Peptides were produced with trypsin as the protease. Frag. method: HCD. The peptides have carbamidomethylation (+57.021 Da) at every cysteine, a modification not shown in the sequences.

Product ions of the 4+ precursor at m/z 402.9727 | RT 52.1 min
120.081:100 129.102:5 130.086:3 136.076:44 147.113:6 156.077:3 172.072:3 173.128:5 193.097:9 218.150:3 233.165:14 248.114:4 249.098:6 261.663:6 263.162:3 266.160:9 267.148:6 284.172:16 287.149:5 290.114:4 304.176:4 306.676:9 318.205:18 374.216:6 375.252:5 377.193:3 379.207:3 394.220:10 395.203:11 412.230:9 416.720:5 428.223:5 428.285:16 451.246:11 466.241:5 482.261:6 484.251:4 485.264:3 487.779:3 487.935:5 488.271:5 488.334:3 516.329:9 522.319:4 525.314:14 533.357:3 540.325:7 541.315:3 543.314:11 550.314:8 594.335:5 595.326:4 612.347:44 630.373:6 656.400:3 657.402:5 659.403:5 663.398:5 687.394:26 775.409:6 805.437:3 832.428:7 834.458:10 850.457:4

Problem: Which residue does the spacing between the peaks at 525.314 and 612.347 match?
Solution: Delta = 87.033; match: serine (S) (residue mass 87.032).

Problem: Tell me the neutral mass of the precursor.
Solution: Multiplying (m/z − 1.00728) by 4 gives a neutral mass of 1607.862 Da.

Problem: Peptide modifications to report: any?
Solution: No, nothing to report.

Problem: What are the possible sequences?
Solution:
* FFRVLNGYSLQHK [99%]

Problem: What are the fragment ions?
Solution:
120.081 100 imm F
129.102 5 y1-H2O
130.086 3 y1-NH3
136.076 44 imm Y
147.113 6 y1
156.077 3 ?
172.072 3 int(NG)
173.128 5 ?
193.097 9 ?
218.150 3 ?
233.165 14 ?
248.114 4 ?
249.098 6 ?
261.663 6 ?
263.162 3 y4++
266.160 9 y2-H2O
267.148 6 a2
284.172 16 y2
287.149 5 ?
290.114 4 ?
304.176 4 int(FR)
306.676 9 y5++
318.205 18 ?
374.216 6 ?
375.252 5 ?
377.193 3 ?
379.207 3 y6-H2O++
394.220 10 y3-H2O
395.203 11 y3-NH3
412.230 9 y3
416.720 5 y7++
428.223 5 ?
428.285 16 ?
451.246 11 b3
466.241 5 int(SLQH)
482.261 6 ?
484.251 4 ?
485.264 3 ?
487.779 3 ?
487.935 5 y12+++
488.271 5 y12+++ isotope
488.334 3 ?
516.329 9 int(FRVL)
522.319 4 a4
525.314 14 y4
533.357 3 ?
540.325 7 ?
541.315 3 ?
543.314 11 ?
550.314 8 b4
594.335 5 y5-H2O
595.326 4 y5-NH3
612.347 44 y5
630.373 6 ?
656.400 3 ?
657.402 5 ?
659.403 5 ?
663.398 5 b5
687.394 26 ?
775.409 6 y6
805.437 3 ?
832.428 7 y7
834.458 10 b7
850.457 4 ?

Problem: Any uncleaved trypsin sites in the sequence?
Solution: Missed sites: 1, after R3.

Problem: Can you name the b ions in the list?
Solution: b3, b4, b5 and b7.

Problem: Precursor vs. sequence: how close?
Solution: Calculation gives m/z 402.9716, hence an error of +2.8 ppm.

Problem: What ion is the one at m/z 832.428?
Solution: m/z 832.428 is labelled y7, which refers to the last 7 residues (GYSLQHK), charge 1+.